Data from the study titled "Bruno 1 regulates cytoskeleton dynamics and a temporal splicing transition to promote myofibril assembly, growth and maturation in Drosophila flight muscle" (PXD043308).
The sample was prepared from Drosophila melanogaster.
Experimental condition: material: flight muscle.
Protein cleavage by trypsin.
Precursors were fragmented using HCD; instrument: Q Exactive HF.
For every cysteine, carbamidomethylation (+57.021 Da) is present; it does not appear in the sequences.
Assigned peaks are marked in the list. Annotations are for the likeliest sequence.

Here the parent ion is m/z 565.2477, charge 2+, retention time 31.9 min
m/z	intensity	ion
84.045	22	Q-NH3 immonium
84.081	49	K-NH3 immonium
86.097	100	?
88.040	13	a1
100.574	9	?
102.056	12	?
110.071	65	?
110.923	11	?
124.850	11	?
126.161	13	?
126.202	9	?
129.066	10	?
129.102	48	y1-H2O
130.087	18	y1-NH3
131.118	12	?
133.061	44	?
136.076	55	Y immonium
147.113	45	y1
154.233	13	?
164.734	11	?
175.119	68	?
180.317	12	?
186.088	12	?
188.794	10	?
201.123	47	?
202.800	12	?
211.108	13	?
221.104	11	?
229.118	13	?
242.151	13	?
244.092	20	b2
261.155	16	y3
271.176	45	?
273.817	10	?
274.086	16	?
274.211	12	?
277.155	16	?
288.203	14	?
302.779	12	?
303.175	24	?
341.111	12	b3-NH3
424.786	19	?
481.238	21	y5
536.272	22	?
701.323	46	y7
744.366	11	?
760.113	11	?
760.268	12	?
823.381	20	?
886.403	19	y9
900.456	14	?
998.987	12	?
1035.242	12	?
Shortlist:
- DQNAGYGYGGK (confidence 98%)
Mods: none; Explained intensity: 32%; Cleavages seen: 5 of 10; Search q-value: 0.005; Organism: Drosophila melanogaster; Residues whose order the peaks leave open: D1-Q2, N3-A4, G5-Y6, G7-Y8